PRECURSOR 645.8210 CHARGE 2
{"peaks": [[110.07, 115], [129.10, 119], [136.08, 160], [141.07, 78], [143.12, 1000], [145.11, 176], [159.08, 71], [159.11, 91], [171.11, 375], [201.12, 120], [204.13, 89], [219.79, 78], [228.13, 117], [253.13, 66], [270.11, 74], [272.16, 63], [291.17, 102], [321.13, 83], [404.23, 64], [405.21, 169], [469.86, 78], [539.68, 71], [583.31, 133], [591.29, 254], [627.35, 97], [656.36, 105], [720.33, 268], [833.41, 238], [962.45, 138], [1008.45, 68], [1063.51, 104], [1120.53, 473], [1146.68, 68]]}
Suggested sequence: AVGTEIEWNSGK
Confidence in the match: confident, 99%
Theoretical neutral mass: 1289.6252 Da; Error: +1.8 ppm; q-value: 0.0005; Organism: Physcomitrium patens; Residues the ladder does not order: A1-V2, G11-K12
Peak identities:
* 143.12 = a2
* 1120.53 = y10
* 171.11 = b2
* 720.33 = y6
* 591.29 = y5
* 833.41 = y7
* 405.21 = y4
* 962.45 = y8
* 129.10 = y1-H2O
* 228.13 = b3
* 1063.51 = y9
* 291.17 = y3
* 204.13 = y2
* 141.07 = GT-H2O internal
* 159.08 = GT internal

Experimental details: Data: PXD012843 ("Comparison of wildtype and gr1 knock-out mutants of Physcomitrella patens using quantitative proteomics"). The sample comes from Physcomitrium patens. Recorded for this sample: material: protonema; treatment: high light; time: 1 h; mixed genotypes: wild type background (plastid roGFP2 sensor line) and gr1 knockout. Proteolysis was carried out with trypsin. MS instrument: Q Exactive | fragmentation: HCD.